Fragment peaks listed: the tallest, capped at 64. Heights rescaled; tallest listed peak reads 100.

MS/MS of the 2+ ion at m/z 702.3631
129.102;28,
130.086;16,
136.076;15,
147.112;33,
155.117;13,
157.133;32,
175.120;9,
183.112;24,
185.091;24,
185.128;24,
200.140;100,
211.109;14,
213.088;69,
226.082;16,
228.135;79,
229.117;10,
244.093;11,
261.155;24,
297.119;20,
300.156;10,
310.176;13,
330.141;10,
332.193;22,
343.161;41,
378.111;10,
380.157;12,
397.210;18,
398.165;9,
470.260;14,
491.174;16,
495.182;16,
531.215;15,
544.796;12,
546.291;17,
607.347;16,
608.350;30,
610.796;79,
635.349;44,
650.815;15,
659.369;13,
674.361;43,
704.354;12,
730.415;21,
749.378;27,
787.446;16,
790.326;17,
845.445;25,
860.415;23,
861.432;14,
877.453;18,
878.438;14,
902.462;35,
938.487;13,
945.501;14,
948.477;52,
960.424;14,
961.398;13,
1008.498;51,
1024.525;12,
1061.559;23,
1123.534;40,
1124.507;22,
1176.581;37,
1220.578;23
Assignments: 147.112 -> y(1), 310.176 -> y(2), 635.349 -> y(5), 749.378 -> y(6), 877.453 -> y(7), 948.477 -> y(8), 1061.559 -> y(9), 1176.581 -> y(10), 228.135 -> b(2), 343.161 -> b(3), 129.102 -> y(1)-H2O, 130.086 -> y(1)-NH3, 860.415 -> y(7)-NH3, 211.109 -> b(2)-NH3, 200.140 -> a(2), 300.156 -> int(DLA), 136.076 -> imm. Y
Proposed peptides: {"NLDLAQNPDLYK": "99%"}
Monoisotopic mass: 1402.7092 Da; Intensity explained: 36%; Bond coverage: 8 of 11; Protein match: Uncharacterized protein SPEM3 (SPEM3, A0A1B0GUW6); Observed mass: 1402.712 Da; Residues the ladder does not order: N1-L2, P8-L10

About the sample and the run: The biological source of the sample is Homo sapiens. The sample: material: sperm; extract: acid-extracted protamines, gel bands of protamine 1 and 2. The digesting enzyme was trypsin. Mass spectrometer used: Orbitrap Fusion Lumos.